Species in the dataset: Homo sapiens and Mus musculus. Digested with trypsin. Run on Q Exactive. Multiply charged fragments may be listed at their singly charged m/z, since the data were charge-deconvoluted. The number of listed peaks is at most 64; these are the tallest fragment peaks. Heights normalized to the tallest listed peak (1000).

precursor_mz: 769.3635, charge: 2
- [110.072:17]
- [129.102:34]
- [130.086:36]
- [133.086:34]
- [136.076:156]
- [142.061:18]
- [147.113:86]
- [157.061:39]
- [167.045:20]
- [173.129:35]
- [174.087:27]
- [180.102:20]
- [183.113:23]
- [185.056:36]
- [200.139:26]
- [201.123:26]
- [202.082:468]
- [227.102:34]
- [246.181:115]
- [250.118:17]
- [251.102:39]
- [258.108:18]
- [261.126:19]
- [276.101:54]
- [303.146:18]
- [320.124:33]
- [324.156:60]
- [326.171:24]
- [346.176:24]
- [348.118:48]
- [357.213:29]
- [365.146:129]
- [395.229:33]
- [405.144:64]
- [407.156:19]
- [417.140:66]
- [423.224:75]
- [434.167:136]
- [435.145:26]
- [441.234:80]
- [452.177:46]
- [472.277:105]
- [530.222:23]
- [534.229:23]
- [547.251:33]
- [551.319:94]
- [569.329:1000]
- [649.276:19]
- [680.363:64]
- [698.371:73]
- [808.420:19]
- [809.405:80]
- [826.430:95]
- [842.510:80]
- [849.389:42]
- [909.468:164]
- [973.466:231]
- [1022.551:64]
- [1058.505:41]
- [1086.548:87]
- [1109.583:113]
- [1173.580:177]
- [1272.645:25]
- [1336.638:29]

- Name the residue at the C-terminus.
  Lysine, symbol K.

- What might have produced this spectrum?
  1) SNYSIM(ox)QEPPEVK 99%

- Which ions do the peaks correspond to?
  147.11 (y(1)), 246.18 (y(2)), 472.28 (y(4)), 569.33 (y(5)), 698.37 (y(6)), 826.43 (y(7)), 973.47 (y(8)), 1086.55 (y(9)), 1173.58 (y(10)), 1336.64 (y(11)), 202.08 (b(2)), 365.15 (b(3)), 452.18 (b(4)), 129.10 (y(1)-H2O), 130.09 (y(1)-NH3), 357.21 (y(3)-H2O), 551.32 (y(5)-H2O), 680.36 (y(6)-H2O), 808.42 (y(7)-H2O), 809.41 (y(7)-NH3), 909.47 (y(8)-CH4SO), 1022.55 (y(9)-CH4SO), 1109.58 (y(10)-CH4SO), 1272.65 (y(11)-CH4SO), 185.06 (b(2)-NH3), 348.12 (b(3)-NH3), 434.17 (b(4)-H2O), 547.25 (b(5)-H2O), 174.09 (a(2)), 173.13 (SI-CO internal), 183.11 (SI-H2O internal), 201.12 (SI internal), 227.10 (EP internal), 251.10 (YS internal), 258.11 (QE internal), 261.13 (IM(ox) internal), 276.10 (M(ox)Q internal), 324.16 (EPP internal), 326.17 (PEV internal), 405.14 (M(ox)QE internal), 423.22 (PPEV internal), 136.08 (imm. Y)